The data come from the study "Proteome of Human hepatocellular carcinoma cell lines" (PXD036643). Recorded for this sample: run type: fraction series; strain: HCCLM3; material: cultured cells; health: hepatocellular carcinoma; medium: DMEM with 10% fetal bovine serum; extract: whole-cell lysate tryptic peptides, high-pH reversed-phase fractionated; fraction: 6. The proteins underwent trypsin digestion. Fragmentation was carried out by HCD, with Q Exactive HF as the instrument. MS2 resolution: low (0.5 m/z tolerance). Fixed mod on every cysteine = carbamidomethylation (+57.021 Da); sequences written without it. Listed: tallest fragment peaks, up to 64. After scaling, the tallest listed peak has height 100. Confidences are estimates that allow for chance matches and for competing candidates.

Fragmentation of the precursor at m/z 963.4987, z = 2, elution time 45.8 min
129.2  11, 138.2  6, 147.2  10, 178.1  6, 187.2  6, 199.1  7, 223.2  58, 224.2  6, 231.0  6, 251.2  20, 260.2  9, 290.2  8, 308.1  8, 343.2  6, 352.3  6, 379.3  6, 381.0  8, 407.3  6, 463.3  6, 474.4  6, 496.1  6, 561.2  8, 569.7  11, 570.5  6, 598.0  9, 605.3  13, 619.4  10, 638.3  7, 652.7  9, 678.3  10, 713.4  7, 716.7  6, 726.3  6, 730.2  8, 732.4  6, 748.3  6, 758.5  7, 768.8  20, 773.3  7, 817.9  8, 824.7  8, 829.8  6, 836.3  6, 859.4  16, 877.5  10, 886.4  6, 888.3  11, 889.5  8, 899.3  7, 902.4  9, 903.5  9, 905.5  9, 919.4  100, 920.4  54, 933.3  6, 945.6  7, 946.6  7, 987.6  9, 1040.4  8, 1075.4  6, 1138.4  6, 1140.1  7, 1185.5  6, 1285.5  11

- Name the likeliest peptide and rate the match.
  HIGVGMYQHDVSQTLLK
Match confidence: firm, 99%

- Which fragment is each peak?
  {"y1": 147.2, "y2": 260.2, "y4": 474.4, "y8": 903.5, "y9": 1040.4, "b2": 251.2, "b3": 308.1, "b4": 407.3, "b7": 758.5, "b10": 1138.4, "b10²⁺": 569.7, "b11²⁺": 619.4, "y1-H2O": 129.2, "b3-H2O": 290.2, "a2": 223.2, "a4": 379.3}

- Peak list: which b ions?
  b2, b3, b4, b7, b10 and b11.

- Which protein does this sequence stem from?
  S1 RNA-binding domain-containing protein 1 (SRBD1, Q8N5C6), residues 676 to 692.